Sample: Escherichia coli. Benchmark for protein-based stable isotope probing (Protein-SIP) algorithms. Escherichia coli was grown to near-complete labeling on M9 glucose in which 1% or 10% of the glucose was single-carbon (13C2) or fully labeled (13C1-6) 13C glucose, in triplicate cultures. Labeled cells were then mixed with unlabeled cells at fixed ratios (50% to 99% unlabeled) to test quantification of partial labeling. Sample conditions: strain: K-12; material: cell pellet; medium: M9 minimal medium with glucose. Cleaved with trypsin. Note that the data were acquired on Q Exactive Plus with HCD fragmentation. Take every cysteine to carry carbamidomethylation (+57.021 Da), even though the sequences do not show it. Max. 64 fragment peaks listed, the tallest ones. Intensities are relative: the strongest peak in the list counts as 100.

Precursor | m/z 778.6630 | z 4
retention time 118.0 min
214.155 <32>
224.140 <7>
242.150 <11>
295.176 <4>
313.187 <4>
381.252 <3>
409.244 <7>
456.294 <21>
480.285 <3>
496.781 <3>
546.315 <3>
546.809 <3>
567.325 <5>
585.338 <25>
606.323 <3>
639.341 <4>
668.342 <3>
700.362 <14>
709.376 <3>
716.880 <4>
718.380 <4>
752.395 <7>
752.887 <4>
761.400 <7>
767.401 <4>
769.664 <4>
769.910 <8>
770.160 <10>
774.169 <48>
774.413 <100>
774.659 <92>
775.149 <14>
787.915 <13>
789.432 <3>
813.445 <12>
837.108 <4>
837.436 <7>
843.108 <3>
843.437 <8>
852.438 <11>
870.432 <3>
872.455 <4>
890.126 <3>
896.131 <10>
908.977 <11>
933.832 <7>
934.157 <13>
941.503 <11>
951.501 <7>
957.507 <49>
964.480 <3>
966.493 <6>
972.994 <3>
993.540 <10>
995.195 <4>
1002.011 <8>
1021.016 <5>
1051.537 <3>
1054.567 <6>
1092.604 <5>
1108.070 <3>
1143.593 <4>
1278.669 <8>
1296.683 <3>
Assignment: not identified